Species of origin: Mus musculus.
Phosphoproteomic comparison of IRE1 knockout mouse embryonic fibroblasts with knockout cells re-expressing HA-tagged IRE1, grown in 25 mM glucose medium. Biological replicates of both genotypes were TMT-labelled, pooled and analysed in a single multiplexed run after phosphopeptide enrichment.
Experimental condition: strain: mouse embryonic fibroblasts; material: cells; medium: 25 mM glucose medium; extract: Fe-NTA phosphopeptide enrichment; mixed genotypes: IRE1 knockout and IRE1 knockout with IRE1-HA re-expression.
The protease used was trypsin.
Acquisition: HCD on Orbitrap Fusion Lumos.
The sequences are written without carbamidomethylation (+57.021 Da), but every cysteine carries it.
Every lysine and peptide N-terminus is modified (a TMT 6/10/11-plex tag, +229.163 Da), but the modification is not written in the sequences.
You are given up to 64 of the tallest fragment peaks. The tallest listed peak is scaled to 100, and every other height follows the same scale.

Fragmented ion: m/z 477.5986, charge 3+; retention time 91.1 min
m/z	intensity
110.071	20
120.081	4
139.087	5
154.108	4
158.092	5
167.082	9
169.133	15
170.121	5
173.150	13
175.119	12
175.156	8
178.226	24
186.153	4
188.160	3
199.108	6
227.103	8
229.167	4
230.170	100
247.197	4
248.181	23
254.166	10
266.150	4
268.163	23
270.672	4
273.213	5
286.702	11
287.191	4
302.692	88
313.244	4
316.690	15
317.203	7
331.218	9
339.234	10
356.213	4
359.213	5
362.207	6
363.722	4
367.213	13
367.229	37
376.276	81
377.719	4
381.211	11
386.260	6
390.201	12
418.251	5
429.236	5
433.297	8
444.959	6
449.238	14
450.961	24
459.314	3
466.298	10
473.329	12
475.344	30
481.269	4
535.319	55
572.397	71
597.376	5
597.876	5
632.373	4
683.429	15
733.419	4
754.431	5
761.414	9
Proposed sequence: HVS(+79.97)PEPVK [very strong]
Modified residues: phosphorylation on S3 | Error: +0.3 ppm | Backbone bonds with an ion: 5 of 7 | From protein: Proliferation marker protein Ki-67 (Mki67, E9PVX6) | Protein's organism: Mus musculus | Order not shown by the fragments: S3-E5
Explained peaks:
  110.071 Imm-H
  199.108 PE-CO internal
  227.103 PE internal
  230.170 cleaved tag
  268.163 b3-H3PO4++
  286.702 y3++
  316.690 b4-H3PO4++
  339.234 a1
  367.229 b1
  376.276 y1
  381.211 b5-H3PO4++
  466.298 b2
  475.344 y2
  535.319 b3-H3PO4
  572.397 y3
  632.373 b4-H3PO4
  683.429 y4-H2O
  761.414 b5-H3PO4